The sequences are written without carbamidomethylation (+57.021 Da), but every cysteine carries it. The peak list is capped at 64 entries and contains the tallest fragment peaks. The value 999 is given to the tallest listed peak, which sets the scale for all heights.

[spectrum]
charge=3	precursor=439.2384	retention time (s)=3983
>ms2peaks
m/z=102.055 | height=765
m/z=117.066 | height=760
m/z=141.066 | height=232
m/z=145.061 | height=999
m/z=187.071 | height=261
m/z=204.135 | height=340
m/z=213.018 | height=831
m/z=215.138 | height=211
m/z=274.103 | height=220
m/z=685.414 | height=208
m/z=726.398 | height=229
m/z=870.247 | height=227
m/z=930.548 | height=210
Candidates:
- SGELPFLRPDGK, probability 90%
PTMs: none | Calculated mass: 1314.6932 Da | Precursor error: +0.1 ppm | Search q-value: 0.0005 | Observed mass: 1314.693 Da | Order taken from the database: S1-G2, L4-D10, G11-K12
Assigned peaks: 102.055 immonium E | 117.066 a2 | 145.061 b2 | 187.071 int. GE | 204.135 y2 | 274.103 b3 | 726.398 int. PFLRPD

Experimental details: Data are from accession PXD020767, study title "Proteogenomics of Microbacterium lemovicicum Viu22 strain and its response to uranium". Species: Microbacterium sp. LEw-1055. Peptides were produced with trypsin as the protease. Mass spectrometer used: Q Exactive HF.